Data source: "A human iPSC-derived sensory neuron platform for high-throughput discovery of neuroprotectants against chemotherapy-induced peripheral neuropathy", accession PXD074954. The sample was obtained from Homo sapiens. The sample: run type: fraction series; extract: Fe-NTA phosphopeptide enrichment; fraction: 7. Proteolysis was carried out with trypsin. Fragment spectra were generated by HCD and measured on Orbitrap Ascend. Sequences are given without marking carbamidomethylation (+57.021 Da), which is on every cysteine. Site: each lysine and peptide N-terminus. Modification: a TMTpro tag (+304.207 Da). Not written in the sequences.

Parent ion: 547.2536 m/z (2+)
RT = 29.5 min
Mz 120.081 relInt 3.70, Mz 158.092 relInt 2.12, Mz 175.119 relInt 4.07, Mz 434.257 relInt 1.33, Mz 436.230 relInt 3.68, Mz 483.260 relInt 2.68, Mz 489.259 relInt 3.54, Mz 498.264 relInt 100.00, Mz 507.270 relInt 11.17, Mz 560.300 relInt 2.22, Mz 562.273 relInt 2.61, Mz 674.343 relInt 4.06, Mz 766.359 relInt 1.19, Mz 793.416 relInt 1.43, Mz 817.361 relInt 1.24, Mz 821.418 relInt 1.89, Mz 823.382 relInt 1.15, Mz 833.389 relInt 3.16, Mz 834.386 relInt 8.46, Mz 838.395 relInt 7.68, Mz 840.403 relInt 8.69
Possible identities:
1. EGS[+79.9663]GGFR, 99%
PTMs: phosphorylation on S3; Calculated mass: 1092.4926 Da; Error: +0.1 ppm; Cleavages seen: 3 of 6; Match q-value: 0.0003; Organism: Homo sapiens; Neutral mass: 1092.493 Da
Labelled peaks:
Imm-F: 120.081
y1-NH3: 158.092
y1: 175.119
b1: 434.257
y4: 436.230
prec-H3PO4++: 498.264
b3-H3PO4: 560.300
y6-H3PO4: 562.273
b5-H3PO4: 674.343
b6-H3PO4: 821.418